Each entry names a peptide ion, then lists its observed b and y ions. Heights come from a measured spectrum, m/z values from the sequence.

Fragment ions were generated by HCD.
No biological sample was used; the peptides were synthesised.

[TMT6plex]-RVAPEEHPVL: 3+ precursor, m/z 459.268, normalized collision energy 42
(132.102; 3) = y1, (193.639; 8) = b1^2, (231.170; 11) = y2
(243.174; 2) = b2^2, (278.692; 8) = b3^2, (327.218; 7) = b4^2
(328.223; 6) = y3, (386.271; 14) = b1, (391.740; 57) = b5^2
(456.261; 100) = b6^2, (485.340; 4) = b2, (524.790; 23) = b7^2
(556.377; 9) = b3, (653.430; 2) = b4, (782.472; 29) = b5
(891.457; 2) = y8, (911.515; 36) = b6

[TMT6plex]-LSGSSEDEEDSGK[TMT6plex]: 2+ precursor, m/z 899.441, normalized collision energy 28
(343.254; 50) = b1, (376.276; 67) = y1, (430.286; 24) = b2
(433.297; 20) = y2, (487.308; 13) = b3, (520.329; 100) = y3
(574.340; 14) = b4, (635.356; 25) = y4, (661.372; 9) = b5
(764.399; 17) = y5, (790.414; 17) = b6, (893.441; 52) = y6
(905.441; 58) = b7, (1008.468; 19) = y7, (1034.484; 16) = b8
(1137.511; 11) = y8, (1163.526; 14) = b9, (1224.543; 15) = y9
(1278.553; 69) = b10, (1311.575; 9) = y10, (1365.586; 7) = b11
(1368.596; 20) = y11, (1422.607; 9) = b12, (1455.628; 48) = y12

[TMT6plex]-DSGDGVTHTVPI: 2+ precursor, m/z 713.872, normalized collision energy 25
(229.155; 20) = y2, (328.223; 3) = y3, (499.741; 7) = b8^2
(550.265; 42) = b9^2, (599.799; 100) = b10^2, (604.278; 3) = b4
(648.325; 2) = b11^2, (760.367; 2) = b6, (861.415; 3) = b7
(998.474; 1) = b8, (1099.522; 2) = b9, (1198.590; 7) = b10

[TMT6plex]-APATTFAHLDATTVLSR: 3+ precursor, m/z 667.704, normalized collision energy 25
(175.119; 6) = y1, (262.151; 3) = y2, (301.207; 10) = b1
(375.235; 5) = y3, (474.303; 3) = y4, (513.782; 100) = b8^2
(556.807; 49) = y10^2, (570.324; 51) = b9^2, (575.351; 6) = y5
(592.325; 10) = y11^2, (627.838; 30) = b10^2, (663.356; 13) = b11^2
(665.859; 3) = y12^2, (671.393; 10) = b5, (676.399; 9) = y6
(713.880; 3) = b12^2, (716.383; 1) = y13^2, (747.436; 12) = y7
(813.938; 1) = b14^2, (818.461; 7) = b6, (850.952; 5) = y16^2
(862.463; 33) = y8, (870.480; 1) = b15^2, (889.498; 23) = b7
(975.547; 20) = y9, (1112.606; 5) = y10, (1183.643; 1) = y11

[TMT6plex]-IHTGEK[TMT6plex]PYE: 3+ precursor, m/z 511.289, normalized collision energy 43
(148.060; 9) = y1, (240.660; 39) = b2^2, (291.184; 16) = b3^2
(311.124; 47) = y2, (319.695; 20) = b4^2, (343.254; 100) = b1
(384.216; 21) = b5^2, (408.177; 19) = y3, (480.313; 59) = b2
(562.845; 20) = b6^2, (581.361; 6) = b3, (638.382; 8) = b4
(765.434; 9) = y4, (767.425; 21) = b5, (951.498; 5) = y6

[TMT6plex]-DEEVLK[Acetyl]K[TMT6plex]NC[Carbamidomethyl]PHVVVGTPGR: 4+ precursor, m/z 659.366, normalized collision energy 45
(175.119; 28) = y1, (329.193; 36) = y3, (345.197; 18) = b1
(474.240; 32) = b2, (487.262; 27) = y5, (539.629; 7) = b9^3
(586.331; 39) = y6, (603.282; 100) = b3, (617.666; 7) = b11^3
(671.903; 41) = b7^2, (685.399; 55) = y7, (702.351; 96) = b4
(728.924; 38) = b8^2, (784.468; 27) = y8, (808.940; 26) = b9^2
(815.435; 32) = b5, (985.540; 13) = b6, (1018.579; 6) = y10

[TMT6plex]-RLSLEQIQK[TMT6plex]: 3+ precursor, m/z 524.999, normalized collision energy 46
(193.639; 25) = b1^2, (250.181; 6) = b2^2, (252.671; 2) = y2^2
(293.697; 32) = b3^2, (350.239; 8) = b4^2, (376.276; 100) = y1
(386.271; 23) = b1, (414.761; 63) = b5^2, (478.790; 39) = b6^2
(499.355; 6) = b2, (504.334; 85) = y2, (535.332; 2) = b7^2
(586.387; 11) = b3, (617.418; 28) = y3, (699.471; 12) = b4
(745.477; 7) = y4, (828.514; 59) = b5, (874.520; 2) = y5
(956.573; 21) = b6, (1069.657; 5) = b7